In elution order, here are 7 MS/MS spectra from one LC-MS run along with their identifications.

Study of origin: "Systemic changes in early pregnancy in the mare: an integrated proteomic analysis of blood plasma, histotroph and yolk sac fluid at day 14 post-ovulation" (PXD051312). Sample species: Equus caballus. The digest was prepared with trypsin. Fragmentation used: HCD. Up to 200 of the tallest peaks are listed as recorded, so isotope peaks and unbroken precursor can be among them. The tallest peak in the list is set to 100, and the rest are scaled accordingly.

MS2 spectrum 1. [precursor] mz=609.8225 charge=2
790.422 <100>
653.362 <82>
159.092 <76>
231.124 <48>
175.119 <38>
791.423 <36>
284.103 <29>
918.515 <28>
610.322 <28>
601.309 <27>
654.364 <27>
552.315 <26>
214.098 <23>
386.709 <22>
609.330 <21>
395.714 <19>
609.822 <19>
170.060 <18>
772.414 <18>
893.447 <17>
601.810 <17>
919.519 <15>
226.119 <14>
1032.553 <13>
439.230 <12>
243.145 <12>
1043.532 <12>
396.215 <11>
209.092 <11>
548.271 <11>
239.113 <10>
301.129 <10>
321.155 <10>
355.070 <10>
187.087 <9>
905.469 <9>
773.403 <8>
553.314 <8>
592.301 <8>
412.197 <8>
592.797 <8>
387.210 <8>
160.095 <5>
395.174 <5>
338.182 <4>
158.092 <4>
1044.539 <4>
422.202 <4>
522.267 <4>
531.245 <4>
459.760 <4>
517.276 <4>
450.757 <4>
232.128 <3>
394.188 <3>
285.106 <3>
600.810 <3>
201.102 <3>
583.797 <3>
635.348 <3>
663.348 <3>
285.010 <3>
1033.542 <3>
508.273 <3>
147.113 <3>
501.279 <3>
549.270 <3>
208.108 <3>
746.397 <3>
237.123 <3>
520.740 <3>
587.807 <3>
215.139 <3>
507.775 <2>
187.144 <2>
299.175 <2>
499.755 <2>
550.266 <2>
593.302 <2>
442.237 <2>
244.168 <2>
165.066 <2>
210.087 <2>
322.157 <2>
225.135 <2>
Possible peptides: {"WNKHTLTYR": "99%"}
Protein match: Matrix metallopeptidase 26 (MMP26, A0A3Q2I1S9); Species: Equus caballus
Annotated peaks: 158.092 y1-NH3 | 159.092 imm(W) | 160.095 imm(W) isotope | 175.119 y1 | 187.144 internal-TL-CO | 215.139 internal-TL | 239.113 internal-HT | 243.145 internal-NK | 284.103 b2-NH3 | 285.106 b2-NH3 isotope | 301.129 b2 | 321.155 y2-NH3 | 322.157 y2-NH3 isotope | 338.182 y2 | 386.709 y6-H2O++ | 387.210 y6-H2O++ isotope | 395.714 y6++ | 396.215 y6++ isotope | 412.197 b3-NH3 | 422.202 y3-NH3 | 439.230 y3 | 450.757 y7-H2O++ | 459.760 y7++ | 507.775 y8-H2O++ | 508.273 y8-NH3++ | 548.271 b4-H2O | 549.270 b4-H2O isotope | 552.315 y4 | 553.314 y4 isotope | 600.810 prec-H2O++ | 601.309 prec-NH3++ | 601.810 prec-NH3++ isotope | 609.822 prec++ | 610.322 prec++ isotope | 635.348 y5-H2O | 653.362 y5 | 654.364 y5 isotope | 772.414 y6-H2O | 790.422 y6 | 791.423 y6 isotope | 918.515 y7 | 919.519 y7 isotope | 1032.553 y8

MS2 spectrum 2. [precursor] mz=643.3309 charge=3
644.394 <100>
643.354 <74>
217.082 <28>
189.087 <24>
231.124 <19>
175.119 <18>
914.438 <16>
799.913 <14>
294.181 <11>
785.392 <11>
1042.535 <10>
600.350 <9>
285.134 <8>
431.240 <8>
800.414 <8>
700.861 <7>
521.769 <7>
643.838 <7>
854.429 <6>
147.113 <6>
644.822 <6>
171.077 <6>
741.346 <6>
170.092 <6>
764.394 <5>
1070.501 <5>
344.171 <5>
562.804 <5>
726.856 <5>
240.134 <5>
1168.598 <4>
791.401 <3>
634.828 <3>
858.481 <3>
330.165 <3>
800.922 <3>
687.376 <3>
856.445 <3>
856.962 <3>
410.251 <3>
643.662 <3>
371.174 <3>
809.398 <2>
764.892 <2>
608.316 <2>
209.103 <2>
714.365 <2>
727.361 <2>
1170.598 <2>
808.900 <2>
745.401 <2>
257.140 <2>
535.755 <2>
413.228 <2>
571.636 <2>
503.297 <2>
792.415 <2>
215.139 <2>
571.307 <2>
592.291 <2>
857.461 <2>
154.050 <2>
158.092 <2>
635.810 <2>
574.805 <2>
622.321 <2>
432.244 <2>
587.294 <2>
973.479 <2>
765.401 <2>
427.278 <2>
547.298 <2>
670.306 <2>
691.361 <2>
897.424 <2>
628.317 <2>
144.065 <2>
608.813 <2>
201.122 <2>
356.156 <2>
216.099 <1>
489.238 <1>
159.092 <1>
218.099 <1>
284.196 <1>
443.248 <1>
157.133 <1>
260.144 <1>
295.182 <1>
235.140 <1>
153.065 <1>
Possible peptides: {"SEIAHRFNDLGEKHFK": "99%"}
Protein match: Albumin (ALB, P35747); Species: Equus caballus
Annotated peaks: 147.113 y1 | 189.087 a2 | 217.082 b2 | 294.181 y2 | 295.182 y2 isotope | 330.165 b3 | 413.228 y3-H2O | 431.240 y3 | 432.244 y3 isotope | 535.755 b9++ | 571.307 y14+++ | 571.636 y14+++ isotope | 592.291 b10++ | 745.401 y6 | 764.394 y12++ | 764.892 y12++ isotope | 791.401 y13-NH3++ | 799.913 y13++ | 800.414 y13++ isotope | 800.922 y13++ 2nd isotope | 808.900 b14-H2O++ | 809.398 b14-NH3++ | 856.445 y14++ | 858.481 y7 | 1070.501 b9

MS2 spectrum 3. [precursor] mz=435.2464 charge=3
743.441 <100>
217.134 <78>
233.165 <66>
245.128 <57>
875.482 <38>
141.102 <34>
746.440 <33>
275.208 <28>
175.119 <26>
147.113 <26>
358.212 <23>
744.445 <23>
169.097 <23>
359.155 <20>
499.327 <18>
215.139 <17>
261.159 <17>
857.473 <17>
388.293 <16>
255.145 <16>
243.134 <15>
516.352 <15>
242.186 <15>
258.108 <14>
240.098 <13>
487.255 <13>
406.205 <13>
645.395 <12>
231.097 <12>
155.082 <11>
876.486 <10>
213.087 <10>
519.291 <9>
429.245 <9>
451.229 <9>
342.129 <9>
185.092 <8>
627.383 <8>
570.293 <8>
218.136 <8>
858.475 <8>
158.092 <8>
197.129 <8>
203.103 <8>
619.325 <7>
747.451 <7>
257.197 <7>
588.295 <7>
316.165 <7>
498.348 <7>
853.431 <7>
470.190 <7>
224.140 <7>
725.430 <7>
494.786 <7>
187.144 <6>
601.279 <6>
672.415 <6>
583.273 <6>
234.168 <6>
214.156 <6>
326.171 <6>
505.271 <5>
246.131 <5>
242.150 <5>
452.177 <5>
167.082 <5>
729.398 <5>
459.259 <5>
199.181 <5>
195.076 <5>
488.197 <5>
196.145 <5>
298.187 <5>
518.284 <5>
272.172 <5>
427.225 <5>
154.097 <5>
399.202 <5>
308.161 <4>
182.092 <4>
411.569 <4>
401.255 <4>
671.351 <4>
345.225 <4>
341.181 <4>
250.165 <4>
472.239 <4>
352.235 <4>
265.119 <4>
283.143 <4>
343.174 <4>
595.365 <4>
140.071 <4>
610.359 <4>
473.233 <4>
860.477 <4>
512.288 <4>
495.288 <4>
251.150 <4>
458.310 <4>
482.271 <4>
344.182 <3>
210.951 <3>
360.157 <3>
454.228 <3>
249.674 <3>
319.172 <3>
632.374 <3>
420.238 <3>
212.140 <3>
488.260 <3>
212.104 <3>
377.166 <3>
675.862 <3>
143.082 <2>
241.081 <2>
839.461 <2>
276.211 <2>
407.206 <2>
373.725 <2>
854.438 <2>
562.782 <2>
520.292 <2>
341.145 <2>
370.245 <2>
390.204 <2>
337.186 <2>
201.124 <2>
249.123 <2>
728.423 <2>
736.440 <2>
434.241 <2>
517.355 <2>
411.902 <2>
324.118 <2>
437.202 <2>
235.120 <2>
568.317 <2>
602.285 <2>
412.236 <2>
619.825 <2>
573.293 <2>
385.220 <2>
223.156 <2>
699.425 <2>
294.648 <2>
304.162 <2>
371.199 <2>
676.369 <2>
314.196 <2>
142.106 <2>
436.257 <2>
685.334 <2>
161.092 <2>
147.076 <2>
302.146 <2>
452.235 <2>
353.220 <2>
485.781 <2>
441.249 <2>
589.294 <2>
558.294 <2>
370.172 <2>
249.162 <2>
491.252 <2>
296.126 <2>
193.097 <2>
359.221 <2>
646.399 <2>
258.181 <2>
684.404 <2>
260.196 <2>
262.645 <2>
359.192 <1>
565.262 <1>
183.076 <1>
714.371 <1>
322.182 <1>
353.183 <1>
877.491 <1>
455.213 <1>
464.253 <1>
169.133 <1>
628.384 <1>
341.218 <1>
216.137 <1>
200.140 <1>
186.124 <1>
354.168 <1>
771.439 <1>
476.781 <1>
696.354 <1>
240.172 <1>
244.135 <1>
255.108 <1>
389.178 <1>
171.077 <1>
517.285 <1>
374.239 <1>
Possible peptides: {"APFLETEQLKK": "99%"}
Protein match: CD166 antigen (ALCAM, A0A9L0TGI1); Species: Equus caballus
Annotated peaks: 141.102 a2 | 142.106 a2 isotope | 147.113 y1 | 169.097 b2 | 250.165 y4-NH3++ | 257.197 y2-H2O | 258.181 y2-NH3 | 275.208 y2 | 276.211 y2 isotope | 314.196 y5-H2O++ | 316.165 b3 | 326.171 internal-LET-H2O | 341.145 internal-TEQ-H2O | 344.182 internal-LET | 358.212 internal-PFL | 359.155 internal-TEQ | 360.157 internal-TEQ isotope | 370.245 internal-QLK | 373.725 y6++ | 388.293 y3 | 390.204 internal-FLE | 401.255 a4 | 411.569 y10+++ | 411.902 y10+++ isotope | 412.236 y10+++ 2nd isotope | 429.245 b4 | 472.239 internal-TEQL | 485.781 y8-H2O++ | 487.255 internal-PFLE | 488.197 internal-ETEQ | 488.260 internal-PFLE isotope | 491.252 internal-FLET | 494.786 y8++ | 495.288 y8++ isotope | 499.327 y4-NH3 | 516.352 y4 | 517.355 y4 isotope | 558.294 b5 | 568.317 y9++ | 627.383 y5-H2O | 628.384 y5-H2O isotope | 645.395 y5 | 646.399 y5 isotope | 728.423 y6-H2O | 746.440 y6 | 857.473 y7-H2O | 858.475 y7-H2O isotope | 875.482 y7 | 876.486 y7 isotope | 877.491 y7 2nd isotope
Further peaks fit a co-eluting peptide: SGKPGPFLLSGSR (3+, m/z 434.91): 175.119 y1 | 319.172 y3 | 406.205 y4 | 519.291 y5 | 632.374 y6 | 671.351 b7

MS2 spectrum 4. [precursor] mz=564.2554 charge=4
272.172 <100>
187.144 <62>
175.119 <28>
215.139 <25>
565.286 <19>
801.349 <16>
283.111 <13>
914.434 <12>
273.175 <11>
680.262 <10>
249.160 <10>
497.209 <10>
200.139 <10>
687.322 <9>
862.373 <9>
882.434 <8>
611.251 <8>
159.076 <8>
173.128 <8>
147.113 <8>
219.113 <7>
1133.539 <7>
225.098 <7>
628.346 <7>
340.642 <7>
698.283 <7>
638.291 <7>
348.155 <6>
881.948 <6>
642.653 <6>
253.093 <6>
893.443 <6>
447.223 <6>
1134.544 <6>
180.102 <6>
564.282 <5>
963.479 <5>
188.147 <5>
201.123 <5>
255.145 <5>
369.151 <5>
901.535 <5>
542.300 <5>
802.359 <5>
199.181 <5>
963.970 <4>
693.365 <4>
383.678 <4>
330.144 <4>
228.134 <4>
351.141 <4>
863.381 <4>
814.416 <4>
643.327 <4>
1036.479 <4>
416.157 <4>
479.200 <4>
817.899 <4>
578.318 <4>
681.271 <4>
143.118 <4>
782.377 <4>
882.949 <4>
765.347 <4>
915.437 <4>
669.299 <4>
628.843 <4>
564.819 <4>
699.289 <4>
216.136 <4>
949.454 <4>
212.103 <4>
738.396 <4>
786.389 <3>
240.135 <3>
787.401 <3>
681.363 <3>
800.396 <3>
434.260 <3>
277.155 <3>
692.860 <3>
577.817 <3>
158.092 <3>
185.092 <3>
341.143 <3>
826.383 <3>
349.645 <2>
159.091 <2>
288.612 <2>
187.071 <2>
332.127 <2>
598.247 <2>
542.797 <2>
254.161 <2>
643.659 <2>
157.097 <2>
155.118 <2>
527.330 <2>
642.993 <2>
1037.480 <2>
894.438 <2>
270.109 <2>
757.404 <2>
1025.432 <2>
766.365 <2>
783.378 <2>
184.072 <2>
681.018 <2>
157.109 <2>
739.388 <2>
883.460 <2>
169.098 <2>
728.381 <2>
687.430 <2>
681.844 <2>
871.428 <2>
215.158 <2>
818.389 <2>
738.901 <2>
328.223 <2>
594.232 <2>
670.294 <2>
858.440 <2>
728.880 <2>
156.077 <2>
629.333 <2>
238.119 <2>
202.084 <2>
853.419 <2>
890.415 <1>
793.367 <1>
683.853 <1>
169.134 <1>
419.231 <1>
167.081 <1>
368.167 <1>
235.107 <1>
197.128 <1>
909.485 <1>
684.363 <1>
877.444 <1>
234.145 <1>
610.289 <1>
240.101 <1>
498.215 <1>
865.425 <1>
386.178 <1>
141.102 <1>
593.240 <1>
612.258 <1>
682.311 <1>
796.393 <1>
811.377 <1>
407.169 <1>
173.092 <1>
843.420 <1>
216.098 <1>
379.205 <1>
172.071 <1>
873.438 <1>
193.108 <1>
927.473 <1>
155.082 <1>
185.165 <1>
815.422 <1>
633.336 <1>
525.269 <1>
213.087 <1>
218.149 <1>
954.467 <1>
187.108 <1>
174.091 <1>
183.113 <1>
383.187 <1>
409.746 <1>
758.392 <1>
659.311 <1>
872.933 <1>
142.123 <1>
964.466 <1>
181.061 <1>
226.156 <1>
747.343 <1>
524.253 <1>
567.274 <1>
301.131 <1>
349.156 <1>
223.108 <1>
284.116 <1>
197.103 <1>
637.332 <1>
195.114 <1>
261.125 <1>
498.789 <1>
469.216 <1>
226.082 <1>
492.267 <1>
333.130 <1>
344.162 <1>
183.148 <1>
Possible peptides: {"HSGSQNSIM(ox)YPSYVYHDPR": "99%"}
Protein match: Matrix metallopeptidase 26 (MMP26, A0A3Q2I1S9); Species: Equus caballus
Annotated peaks: 157.109 y1-H2O | 158.092 y1-NH3 | 175.119 y1 | 197.103 a2 | 225.098 b2 | 240.101 b5-H2O++ | 254.161 y2-H2O | 255.145 y2-NH3 | 272.172 y2 | 273.175 y2 isotope | 330.144 internal-YPS-H2O | 340.642 b7-H2O++ | 341.143 b7-H2O++ isotope | 344.162 y5++ | 348.155 internal-YPS | 349.156 internal-YPS isotope | 349.645 b7++ | 351.141 b4-H2O | 369.151 b4 | 416.157 internal-YHD | 447.223 internal-PSYV | 469.216 a5 | 479.200 b5-H2O | 497.209 b5 | 498.215 b5 isotope | 524.253 y4 | 567.274 y9++ | 593.240 b6-H2O | 594.232 b6-NH3 | 610.289 internal-PSYVY | 611.251 b6 | 612.258 b6 isotope | 670.294 y5-NH3 | 687.322 y5 | 698.283 b7 | 699.289 b7 isotope | 747.343 internal-PSYVYH | 783.378 a8 | 786.389 y6 | 793.367 b8-H2O | 811.377 b8 | 949.454 y7 | 1036.479 y8 | 1037.480 y8 isotope | 1133.539 y9 | 1134.544 y9 isotope

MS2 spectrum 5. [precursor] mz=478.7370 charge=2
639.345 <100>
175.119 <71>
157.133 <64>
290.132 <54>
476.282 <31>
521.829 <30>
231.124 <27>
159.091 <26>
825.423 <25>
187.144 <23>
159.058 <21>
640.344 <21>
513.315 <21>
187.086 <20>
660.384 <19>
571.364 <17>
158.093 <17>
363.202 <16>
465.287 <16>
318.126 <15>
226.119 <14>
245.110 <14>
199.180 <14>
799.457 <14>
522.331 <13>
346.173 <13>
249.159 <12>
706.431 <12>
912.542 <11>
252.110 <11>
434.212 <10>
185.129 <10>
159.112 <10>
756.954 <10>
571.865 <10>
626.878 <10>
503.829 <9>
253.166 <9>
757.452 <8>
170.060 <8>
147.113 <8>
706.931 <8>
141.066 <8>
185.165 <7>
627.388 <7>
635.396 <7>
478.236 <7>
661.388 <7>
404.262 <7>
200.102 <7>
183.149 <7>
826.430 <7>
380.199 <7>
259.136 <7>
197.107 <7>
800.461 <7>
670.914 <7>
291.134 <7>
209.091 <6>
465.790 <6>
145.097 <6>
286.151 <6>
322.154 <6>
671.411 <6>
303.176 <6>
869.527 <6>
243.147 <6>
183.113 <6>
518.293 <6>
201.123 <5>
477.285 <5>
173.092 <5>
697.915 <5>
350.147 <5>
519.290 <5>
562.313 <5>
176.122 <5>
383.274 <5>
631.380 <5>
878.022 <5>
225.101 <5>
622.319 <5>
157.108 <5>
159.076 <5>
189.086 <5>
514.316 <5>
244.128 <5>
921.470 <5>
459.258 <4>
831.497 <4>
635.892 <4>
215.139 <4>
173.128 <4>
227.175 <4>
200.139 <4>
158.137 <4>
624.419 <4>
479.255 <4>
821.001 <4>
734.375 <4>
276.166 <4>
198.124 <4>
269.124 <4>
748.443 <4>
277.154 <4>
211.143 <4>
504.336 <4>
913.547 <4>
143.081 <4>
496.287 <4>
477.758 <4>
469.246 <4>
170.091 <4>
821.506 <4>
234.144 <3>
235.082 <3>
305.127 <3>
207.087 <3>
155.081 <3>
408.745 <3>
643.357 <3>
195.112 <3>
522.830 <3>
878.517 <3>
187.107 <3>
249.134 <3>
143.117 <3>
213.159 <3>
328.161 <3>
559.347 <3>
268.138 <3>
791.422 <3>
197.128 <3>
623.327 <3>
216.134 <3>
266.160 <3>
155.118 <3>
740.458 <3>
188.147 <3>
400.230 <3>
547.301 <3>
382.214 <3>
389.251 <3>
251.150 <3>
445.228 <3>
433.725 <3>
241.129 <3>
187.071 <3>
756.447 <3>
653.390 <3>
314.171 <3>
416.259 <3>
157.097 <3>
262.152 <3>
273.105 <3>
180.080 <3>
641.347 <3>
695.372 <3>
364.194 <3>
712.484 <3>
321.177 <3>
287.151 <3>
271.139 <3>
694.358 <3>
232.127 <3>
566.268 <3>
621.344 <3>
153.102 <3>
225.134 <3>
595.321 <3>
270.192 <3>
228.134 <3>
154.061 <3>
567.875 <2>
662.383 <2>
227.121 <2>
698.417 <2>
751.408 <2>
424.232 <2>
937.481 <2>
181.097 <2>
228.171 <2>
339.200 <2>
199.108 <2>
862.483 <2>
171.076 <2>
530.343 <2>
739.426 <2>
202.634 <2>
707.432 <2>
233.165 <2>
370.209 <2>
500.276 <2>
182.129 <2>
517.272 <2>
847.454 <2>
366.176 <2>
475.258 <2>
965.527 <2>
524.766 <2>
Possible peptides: {"MWYISTR": "99%"}
Protein match: Threonine synthase-like 2 (THNSL2, F7AGQ3); Species: Equus caballus
Annotated peaks: 157.108 y1-H2O | 158.093 y1-NH3 | 159.091 imm(W) | 175.119 y1 | 176.122 y1 isotope | 276.166 y2 | 290.132 a2 | 291.134 a2 isotope | 318.126 b2 | 346.173 y3-NH3 | 363.202 y3 | 459.258 y4-NH3 | 476.282 y4 | 477.285 y4 isotope | 622.319 y5-NH3 | 623.327 y5-NH3 isotope | 639.345 y5 | 640.344 y5 isotope | 641.347 y5 2nd isotope | 825.423 y6 | 826.430 y6 isotope
Further peaks fit a co-eluting peptide: KHLEINPDHSIIETLR (4+, m/z 479.51): 266.160 b2 | 389.251 y3 | 518.293 y4 | 631.380 y5 | 831.497 y7

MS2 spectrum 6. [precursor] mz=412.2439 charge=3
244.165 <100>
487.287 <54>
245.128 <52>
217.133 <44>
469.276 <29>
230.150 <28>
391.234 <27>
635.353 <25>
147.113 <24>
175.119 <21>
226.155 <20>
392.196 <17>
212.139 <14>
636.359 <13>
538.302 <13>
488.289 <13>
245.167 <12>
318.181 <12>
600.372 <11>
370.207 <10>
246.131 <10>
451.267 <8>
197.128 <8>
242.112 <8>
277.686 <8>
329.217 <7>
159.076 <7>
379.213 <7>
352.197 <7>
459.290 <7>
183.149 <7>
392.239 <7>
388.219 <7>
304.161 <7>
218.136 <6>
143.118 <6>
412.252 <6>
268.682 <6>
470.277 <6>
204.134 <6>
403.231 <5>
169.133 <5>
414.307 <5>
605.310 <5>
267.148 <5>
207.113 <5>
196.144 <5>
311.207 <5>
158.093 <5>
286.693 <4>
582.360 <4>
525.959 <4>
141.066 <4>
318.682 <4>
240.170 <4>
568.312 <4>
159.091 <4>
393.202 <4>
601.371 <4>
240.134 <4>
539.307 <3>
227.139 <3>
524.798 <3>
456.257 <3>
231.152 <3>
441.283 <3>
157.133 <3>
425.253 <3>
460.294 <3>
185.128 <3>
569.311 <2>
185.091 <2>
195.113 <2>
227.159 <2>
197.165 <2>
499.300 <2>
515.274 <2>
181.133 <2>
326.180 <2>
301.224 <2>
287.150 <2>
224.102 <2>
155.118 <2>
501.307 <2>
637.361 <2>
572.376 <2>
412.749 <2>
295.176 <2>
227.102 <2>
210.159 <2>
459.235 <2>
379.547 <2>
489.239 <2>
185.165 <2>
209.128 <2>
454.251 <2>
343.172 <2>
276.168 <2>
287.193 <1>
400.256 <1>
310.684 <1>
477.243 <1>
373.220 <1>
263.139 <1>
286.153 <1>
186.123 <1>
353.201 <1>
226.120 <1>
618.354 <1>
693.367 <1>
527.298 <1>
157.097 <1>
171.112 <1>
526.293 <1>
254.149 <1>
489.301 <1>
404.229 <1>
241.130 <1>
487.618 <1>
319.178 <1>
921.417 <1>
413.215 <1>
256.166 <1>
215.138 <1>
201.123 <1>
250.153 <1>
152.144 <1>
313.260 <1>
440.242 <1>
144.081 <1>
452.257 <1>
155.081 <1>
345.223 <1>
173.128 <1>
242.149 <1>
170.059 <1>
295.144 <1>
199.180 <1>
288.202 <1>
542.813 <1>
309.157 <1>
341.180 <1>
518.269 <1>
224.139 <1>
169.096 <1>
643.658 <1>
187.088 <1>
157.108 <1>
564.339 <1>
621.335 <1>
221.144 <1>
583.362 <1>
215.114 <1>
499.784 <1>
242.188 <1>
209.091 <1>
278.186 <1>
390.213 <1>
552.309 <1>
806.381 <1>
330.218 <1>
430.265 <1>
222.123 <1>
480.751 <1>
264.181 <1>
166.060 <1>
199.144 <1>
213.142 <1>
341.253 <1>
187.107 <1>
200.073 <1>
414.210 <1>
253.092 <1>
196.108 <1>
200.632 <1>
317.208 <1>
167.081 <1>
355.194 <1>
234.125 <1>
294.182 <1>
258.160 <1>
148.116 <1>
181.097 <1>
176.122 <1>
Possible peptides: {"GTTKVIPFFPK": "99%"}
Protein match: Uncharacterized protein (LOC102148236, A0A9L0RG39); Species: Equus caballus
Annotated peaks: 141.066 b2-H2O | 147.113 y1 | 148.116 y1 isotope | 159.076 b2 | 212.139 internal-TK-H2O | 213.142 internal-TK-H2O isotope | 217.133 internal-PF-CO | 218.136 internal-PF-CO isotope | 226.155 y2-H2O | 227.139 y2-NH3 | 227.159 y2-H2O isotope | 230.150 internal-TK | 231.152 internal-TK isotope | 242.112 b3-H2O | 244.165 y2 | 245.128 internal-PF | 245.167 y2 isotope | 246.131 internal-PF isotope | 267.148 internal-FF-CO | 295.144 internal-FF | 311.207 internal-TKV-H2O | 318.181 y5++ | 318.682 y5++ isotope | 329.217 internal-TKV | 330.218 internal-TKV isotope | 341.253 internal-KVI | 370.207 b4-H2O | 388.219 b4 | 391.234 y3 | 392.196 internal-PFF | 392.239 y3 isotope | 393.202 internal-PFF isotope | 430.265 internal-TTKV | 459.290 a5 | 460.294 a5 isotope | 469.276 b5-H2O | 470.277 b5-H2O isotope | 487.287 b5 | 488.289 b5 isotope | 538.302 y4 | 539.307 y4 isotope | 572.376 a6 | 582.360 b6-H2O | 583.362 b6-H2O isotope | 600.372 b6 | 601.371 b6 isotope | 635.353 y5 | 636.359 y5 isotope | 637.361 y5 2nd isotope

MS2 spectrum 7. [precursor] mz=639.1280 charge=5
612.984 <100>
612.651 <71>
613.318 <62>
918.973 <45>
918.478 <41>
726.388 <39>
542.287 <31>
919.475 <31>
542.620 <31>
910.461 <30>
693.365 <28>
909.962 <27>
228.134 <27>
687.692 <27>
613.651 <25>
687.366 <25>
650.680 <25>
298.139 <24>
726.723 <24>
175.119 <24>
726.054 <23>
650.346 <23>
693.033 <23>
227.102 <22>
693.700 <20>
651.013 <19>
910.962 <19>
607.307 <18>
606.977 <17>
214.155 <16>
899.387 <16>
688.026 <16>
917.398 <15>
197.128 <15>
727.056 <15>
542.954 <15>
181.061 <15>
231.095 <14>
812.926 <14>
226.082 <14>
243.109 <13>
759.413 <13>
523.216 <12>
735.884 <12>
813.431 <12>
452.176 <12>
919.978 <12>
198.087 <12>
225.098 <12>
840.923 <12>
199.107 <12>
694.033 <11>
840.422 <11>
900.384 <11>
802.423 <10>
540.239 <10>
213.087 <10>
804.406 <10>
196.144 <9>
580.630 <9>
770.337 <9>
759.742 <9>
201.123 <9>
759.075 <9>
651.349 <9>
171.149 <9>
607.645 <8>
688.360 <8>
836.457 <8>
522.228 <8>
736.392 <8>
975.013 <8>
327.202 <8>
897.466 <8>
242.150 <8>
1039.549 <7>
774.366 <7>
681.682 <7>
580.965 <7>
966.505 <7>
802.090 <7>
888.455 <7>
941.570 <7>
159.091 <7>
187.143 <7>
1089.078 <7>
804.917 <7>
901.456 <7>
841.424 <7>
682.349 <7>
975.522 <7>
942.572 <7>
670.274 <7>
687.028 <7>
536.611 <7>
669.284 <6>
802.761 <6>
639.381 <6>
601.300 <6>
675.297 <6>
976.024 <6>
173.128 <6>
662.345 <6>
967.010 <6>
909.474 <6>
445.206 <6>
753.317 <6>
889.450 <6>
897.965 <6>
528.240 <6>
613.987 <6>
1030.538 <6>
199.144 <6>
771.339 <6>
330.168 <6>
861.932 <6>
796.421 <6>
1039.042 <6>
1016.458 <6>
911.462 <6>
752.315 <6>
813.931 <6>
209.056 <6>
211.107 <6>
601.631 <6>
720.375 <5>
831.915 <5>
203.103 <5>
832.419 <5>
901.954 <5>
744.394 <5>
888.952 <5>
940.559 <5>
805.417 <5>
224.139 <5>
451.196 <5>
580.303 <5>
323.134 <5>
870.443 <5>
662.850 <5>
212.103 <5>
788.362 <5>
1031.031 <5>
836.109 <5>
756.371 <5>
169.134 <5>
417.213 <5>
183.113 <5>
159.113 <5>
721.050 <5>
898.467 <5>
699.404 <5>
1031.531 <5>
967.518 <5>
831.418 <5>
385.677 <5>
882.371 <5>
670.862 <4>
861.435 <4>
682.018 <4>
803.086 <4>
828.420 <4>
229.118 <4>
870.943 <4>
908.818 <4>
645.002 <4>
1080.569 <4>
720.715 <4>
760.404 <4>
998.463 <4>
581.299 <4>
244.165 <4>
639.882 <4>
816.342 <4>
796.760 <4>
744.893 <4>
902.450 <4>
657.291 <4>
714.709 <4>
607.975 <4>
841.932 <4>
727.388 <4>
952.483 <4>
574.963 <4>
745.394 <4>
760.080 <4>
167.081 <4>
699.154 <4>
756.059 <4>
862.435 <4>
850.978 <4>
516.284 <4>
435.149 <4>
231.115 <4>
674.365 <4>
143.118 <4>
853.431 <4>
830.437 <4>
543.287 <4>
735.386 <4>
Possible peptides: {"QNPEAFTEVVQLPNHFSNRYYNRLVR": "90%"}
Protein match: Stanniocalcin-1 (STC1, A0A9L0SBT2); Species: Equus caballus
Annotated peaks: 171.149 internal-VV-CO | 175.119 y1 | 199.107 internal-PE-CO | 199.144 internal-VV | 201.123 internal-EV-CO | 203.103 internal-TE-CO | 211.107 internal-EV-H2O | 212.103 internal-NP | 213.087 internal-TE-H2O | 214.155 internal-QL-CO | 225.098 b2-H2O | 226.082 b2-NH3 | 227.102 internal-PE | 228.134 internal-VQ | 229.118 internal-EV | 231.095 internal-TE | 242.150 internal-QL | 243.109 b2 | 298.139 internal-PEA | 323.134 b3-NH3 | 327.202 internal-VVQ | 330.168 internal-TEV | 445.206 internal-PEAF | 451.196 b4-H2O | 452.176 b4-NH3 | 522.228 b5-H2O | 523.216 b5-NH3 | 540.239 b5 | 542.287 y12+++ | 542.620 y12+++ isotope | 542.954 y12+++ 2nd isotope | 543.287 y12+++ 3rd isotope | 580.303 y13+++ | 612.651 y14+++ | 612.984 y14+++ isotope | 613.318 y14+++ 2nd isotope | 613.651 y14+++ 3rd isotope | 650.346 y15+++ | 650.680 y15+++ isotope | 651.013 y15+++ 2nd isotope | 651.349 y15+++ 3rd isotope | 662.345 y10-NH3++ | 662.850 y10-NH3++ isotope | 670.274 b6-NH3 | 670.862 y10++ | 675.297 internal-PEAFTE | 693.033 y16+++ | 693.365 y16+++ isotope | 693.700 y16+++ 2nd isotope | 694.033 y16+++ 3rd isotope | 726.054 y17+++ | 726.388 y17+++ isotope | 726.723 y17+++ 2nd isotope | 727.056 y17+++ 3rd isotope | 735.386 y11-H2O++ | 735.884 y11-NH3++ | 736.392 y11-NH3++ isotope | 744.394 y11++ | 744.893 y11++ isotope | 745.394 y11++ 2nd isotope | 759.075 y18+++ | 759.413 y18+++ isotope | 759.742 y18+++ 2nd isotope | 760.080 y18+++ 3rd isotope | 770.337 b7-H2O | 771.339 b7-H2O isotope | 788.362 b7 | 802.090 y19+++ | 802.423 y19+++ isotope | 802.761 y19+++ 2nd isotope | 804.406 y12-NH3++ | 812.926 y12++ | 813.431 y12++ isotope | 813.931 y12++ 2nd isotope | 861.435 y13-NH3++ | 861.932 y13-NH3++ isotope | 862.435 y13-NH3++ 2nd isotope | 899.387 b8-H2O | 900.384 b8-H2O isotope | 909.474 y14-H2O++ | 909.962 y14-NH3++ | 910.461 y14-NH3++ isotope | 910.962 y14-NH3++ 2nd isotope | 911.462 y14-NH3++ 3rd isotope | 917.398 b8 | 918.478 y14++ | 918.973 y14++ isotope | 919.475 y14++ 2nd isotope | 919.978 y14++ 3rd isotope | 966.505 y7-NH3 | 975.013 y15++ | 975.522 y15++ isotope | 976.024 y15++ 2nd isotope | 998.463 b9-H2O | 1016.458 b9 | 1030.538 y16-NH3++ | 1031.031 y16-NH3++ isotope | 1031.531 y16-NH3++ 2nd isotope | 1039.042 y16++ | 1039.549 y16++ isotope